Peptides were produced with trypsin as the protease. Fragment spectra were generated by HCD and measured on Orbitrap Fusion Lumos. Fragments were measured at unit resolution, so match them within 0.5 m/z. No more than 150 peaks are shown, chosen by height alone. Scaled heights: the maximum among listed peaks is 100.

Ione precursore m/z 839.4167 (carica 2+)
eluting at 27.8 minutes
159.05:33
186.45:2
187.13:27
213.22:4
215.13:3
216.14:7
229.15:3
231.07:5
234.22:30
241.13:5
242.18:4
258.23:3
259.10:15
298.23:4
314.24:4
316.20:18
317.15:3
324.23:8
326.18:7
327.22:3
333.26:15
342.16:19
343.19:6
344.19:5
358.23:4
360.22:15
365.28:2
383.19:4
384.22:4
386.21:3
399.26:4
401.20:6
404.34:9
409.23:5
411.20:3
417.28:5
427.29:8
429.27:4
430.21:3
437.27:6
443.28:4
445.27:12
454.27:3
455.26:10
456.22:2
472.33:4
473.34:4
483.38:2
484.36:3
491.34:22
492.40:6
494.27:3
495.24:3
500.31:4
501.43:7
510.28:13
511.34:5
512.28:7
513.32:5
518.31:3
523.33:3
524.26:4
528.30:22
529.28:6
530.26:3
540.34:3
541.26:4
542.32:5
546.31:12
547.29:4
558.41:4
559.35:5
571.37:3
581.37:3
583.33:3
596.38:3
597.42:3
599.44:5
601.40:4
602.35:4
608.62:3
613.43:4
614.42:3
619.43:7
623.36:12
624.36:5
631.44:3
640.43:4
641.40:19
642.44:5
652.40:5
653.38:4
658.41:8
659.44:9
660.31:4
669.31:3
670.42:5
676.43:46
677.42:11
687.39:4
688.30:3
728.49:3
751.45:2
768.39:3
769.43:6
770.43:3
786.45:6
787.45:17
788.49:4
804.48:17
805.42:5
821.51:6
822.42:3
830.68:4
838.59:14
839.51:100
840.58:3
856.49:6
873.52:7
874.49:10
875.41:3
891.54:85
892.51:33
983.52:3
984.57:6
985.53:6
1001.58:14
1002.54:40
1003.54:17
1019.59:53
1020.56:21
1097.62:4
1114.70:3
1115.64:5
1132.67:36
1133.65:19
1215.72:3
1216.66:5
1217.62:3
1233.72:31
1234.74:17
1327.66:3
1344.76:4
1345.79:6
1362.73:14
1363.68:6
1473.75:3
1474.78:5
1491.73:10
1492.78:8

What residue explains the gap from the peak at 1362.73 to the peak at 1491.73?
The gap equals 129.00 and corresponds to glutamate (E), which has a residue mass of 129.04.

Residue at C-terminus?
It is lysine (K).

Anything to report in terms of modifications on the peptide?
No, there is none to report.

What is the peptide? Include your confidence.
SVEETLQSQGQSAVSK (0.99)

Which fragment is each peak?
y2: 234.22
y3: 333.26
y4: 404.34
y5: 491.34
y6: 619.43
y7: 676.43
y8: 804.48
y9: 891.54
y10: 1019.59
y10^2: 510.28
y11: 1132.67
y12: 1233.72
y13: 1362.73
y14: 1491.73
b2: 187.13
b3: 316.20
b4: 445.27
b5: 546.31
b7: 787.45
b8: 874.49
b9: 1002.54
y5-18: 473.34
y6-18: 601.40
y7-18: 658.41
y8-18: 786.45
y9-18: 873.52
y10-18: 1001.58
y10-18^2: 501.43
y11-18: 1114.70
y11-17: 1115.64
y12-18: 1215.72
y12-17: 1216.66
y13-18: 1344.76
y14-18: 1473.75
y14-17: 1474.78
b3-18: 298.23
b4-18: 427.29
b5-18: 528.30
b6-18: 641.40
b7-18: 769.43
b8-18: 856.49
b9-18: 984.57
b13-18: 1327.66
a2: 159.05
a4: 417.28
a5: 518.31
a6: 631.44
b6 or y7-17: 659.44
y5+i: 492.40
b5+i: 547.29
b6-18+i: 642.44
y7+i: 677.42
b7+i: 788.49
y8+i: 805.42
b8+i: 875.41
y9+i: 892.51
b9+i: 1003.54
y10+i: 1020.56
y11+i: 1133.65
y12-17+i: 1217.62
y12+i: 1234.74
y13+i: 1363.68
y14+i: 1492.78

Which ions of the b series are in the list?
b2, b3, b4, b5, b7, b8 and b9.

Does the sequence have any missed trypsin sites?
None.